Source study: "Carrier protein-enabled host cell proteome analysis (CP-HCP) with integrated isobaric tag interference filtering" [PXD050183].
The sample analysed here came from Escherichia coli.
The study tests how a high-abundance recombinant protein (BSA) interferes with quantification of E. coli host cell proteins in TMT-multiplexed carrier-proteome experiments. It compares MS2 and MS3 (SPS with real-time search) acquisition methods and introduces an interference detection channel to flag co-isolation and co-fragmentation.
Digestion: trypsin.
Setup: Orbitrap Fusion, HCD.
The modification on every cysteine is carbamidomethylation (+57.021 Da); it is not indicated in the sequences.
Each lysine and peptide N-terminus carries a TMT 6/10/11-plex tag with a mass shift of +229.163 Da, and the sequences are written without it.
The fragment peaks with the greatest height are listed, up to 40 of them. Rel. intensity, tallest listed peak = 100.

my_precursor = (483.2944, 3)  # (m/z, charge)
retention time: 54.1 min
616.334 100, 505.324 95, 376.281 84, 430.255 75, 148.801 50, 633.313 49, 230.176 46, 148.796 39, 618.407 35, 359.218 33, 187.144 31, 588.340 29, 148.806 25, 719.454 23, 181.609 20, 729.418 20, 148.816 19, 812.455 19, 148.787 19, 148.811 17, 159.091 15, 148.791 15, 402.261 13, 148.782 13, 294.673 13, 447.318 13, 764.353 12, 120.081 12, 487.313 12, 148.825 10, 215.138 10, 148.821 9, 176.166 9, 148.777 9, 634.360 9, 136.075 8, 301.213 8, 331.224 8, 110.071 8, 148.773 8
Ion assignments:
376.281,y1
505.324,y2
618.407,y3
719.454,y4
359.218,b1
430.255,b2
616.334,b3
729.418,b4
487.313,y2-H2O
812.455,b5-H2O
331.224,a1
402.261,a2
588.340,a3
159.091,imm W
Best match: EAWITLEK, probability 0.99
Formula: C62[13C]8H112N12[15N]2O18 | Error: +8.7 ppm | Cleavages seen: 7 of 7 | Protein's organism: Escherichia coli | Neutral mass: 1446.861 Da | Termini: one end was not made by the enzyme | Order not shown by the fragments: none